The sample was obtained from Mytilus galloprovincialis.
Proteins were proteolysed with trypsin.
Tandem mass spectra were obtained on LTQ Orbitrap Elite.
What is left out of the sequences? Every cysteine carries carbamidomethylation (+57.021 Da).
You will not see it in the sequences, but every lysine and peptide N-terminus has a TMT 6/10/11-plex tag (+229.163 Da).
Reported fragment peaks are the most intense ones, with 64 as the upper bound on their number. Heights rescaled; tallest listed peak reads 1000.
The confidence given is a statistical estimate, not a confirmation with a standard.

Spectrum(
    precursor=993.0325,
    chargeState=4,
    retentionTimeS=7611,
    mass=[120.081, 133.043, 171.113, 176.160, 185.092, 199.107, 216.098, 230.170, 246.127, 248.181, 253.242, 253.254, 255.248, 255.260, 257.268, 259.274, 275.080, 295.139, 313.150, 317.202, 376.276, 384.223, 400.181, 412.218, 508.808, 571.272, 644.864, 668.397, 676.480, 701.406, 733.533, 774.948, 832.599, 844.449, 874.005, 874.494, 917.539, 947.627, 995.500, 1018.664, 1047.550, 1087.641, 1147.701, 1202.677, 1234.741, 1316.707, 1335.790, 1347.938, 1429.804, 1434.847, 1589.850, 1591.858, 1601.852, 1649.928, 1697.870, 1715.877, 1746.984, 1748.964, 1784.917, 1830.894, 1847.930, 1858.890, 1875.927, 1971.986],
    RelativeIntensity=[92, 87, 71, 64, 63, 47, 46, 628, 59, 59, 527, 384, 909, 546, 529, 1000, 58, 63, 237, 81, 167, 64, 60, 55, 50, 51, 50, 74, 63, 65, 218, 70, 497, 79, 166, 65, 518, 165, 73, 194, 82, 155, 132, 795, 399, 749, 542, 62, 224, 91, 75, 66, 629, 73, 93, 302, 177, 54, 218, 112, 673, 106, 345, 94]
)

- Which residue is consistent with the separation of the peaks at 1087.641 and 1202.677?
  The gap amounts to 115.036; the matching residue is aspartate (D) at residue mass 115.027.

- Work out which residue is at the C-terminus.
  Lysine, written K.

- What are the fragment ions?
  F immonium	120.08
C(cam) immonium	133.04
int VA	171.11
int SP	185.09
int PT	199.11
int TN	216.10
cleaved tag	230.17
int NC	275.08
int PTN-H2O	295.14
int PTN	313.15
b1+	317.20
y1+	376.28
int VADN	400.18
int PTNV	412.22
b6++	508.81
y8++	668.40
y2+	733.53
y10++	774.95
y3+	832.60
y12++	874.01
b5+	917.54
y4+	947.63
y5+	1018.66
b7+	1087.64
y6+	1147.70
b8+	1202.68
y7+	1234.74
b9+	1316.71
y8+	1335.79
b10+	1429.80
y9+	1434.85
b12+	1601.85
y11+	1649.93
b13-H2O+	1697.87
b13+	1715.88
y12+	1746.98
a14+	1847.93
b14-NH3+	1858.89
b14+	1875.93
b15-NH3+	1971.99

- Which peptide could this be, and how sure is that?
  SAGKDVADNLGDNCIFSPTNVTSEADVKK, 99%

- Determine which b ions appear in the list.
  b1, b5, b6, b7, b8, b9, b10, b12, b13 and b14.

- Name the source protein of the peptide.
  3-hydroxyacyl-CoA dehydrogenase type-2 (MGAL_10B052860, A0A8B6C624), residues 43 to 71; number of other genes with the same peptide: 1.

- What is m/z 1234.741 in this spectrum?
  The m/z 1234.741 peak is y7+, meaning the last 7 residues (SEADVKK), charge 1+.

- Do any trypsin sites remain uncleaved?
  2, on the C-terminal side of K4 and K28.